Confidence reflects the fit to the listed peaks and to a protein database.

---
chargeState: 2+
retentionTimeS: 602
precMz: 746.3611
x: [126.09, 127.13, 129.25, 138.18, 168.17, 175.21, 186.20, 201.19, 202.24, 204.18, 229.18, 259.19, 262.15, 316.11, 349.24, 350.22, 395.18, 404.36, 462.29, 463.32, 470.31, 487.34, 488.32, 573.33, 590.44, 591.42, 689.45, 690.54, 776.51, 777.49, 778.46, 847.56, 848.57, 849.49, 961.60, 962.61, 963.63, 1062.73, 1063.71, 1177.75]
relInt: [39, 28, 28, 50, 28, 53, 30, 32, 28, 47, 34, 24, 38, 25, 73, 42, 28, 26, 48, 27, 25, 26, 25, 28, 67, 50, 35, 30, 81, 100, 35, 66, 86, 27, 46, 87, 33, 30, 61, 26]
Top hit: GGGGSNTNASVQLSSR - 0.99
Modifications: none; Calculated monoisotopic mass: 1490.7073 Da; Precursor error: +0.2 ppm; Bonds covered: 12 of 15; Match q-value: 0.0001; Protein match: RNA-binding protein 26 (409915, A0A7M7LMJ1); Position in protein: 904-919; Taxon: Apis mellifera; Neutral mass: 1490.708 Da; Order not shown by the fragments: none
Explained peaks: 175.21 (y1); 201.19 (a4); 229.18 (b4); 262.15 (y2); 316.11 (b5); 349.24 (y3); 462.29 (y4); 573.33 (y5-NH3); 590.44 (y5); 689.45 (y6); 776.51 (y7); 847.56 (y8); 961.60 (y9); 1062.73 (y10)

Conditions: The sample was prepared from Apis mellifera. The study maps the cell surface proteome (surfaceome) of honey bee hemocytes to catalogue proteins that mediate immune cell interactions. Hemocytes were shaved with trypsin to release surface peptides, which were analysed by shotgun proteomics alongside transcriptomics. Hemolymph hemocytes pelleted, washed with EDTA-DPBS or EDTA-ABC, cell-surface shaving with trypsin 1 h at 37°C, supernatant further digested 16 h, Omix tip cleanup; nano LC (uPAC column) on Orbitrap Exploris 240, 60 min DDA shotgun. Sample conditions: material: hemocytes; extract: cell-surface tryptic shaving peptides. Peptides were generated by digestion with trypsin. Fragmentation was carried out by HCD, with Orbitrap Exploris 240 as the instrument. MS2 resolution: low (0.5 m/z tolerance).